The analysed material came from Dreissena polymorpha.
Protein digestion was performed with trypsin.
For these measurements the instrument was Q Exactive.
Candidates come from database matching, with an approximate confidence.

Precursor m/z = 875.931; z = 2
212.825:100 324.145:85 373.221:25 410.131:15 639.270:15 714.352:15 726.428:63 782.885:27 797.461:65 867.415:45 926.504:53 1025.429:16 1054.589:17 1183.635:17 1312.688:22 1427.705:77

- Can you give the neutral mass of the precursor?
  It comes to 1749.847 Da, via (m/z − 1.00728) × 2.

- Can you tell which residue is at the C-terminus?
  That is arginine (R).

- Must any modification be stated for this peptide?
  No, nothing to report.

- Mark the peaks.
  324.145 b2+, 373.221 y3+, 714.352 y12++, 726.428 y6+, 782.885 y13++, 797.461 y7+, 867.415 parent-NH3++, 926.504 y8+, 1025.429 b8+, 1054.589 y9+, 1183.635 y10+, 1312.688 y11+, 1427.705 y12+

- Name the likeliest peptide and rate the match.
  WHDEEKEAPKQPTR (0.99)

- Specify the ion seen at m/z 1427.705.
  Ion: y12+. m/z: 1427.705. Corresponds to the last 12 residues (DEEKEAPKQPTR), charge 1+.

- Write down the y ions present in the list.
  y3, y6, y7, y8, y9, y10, y11, y12 and y13.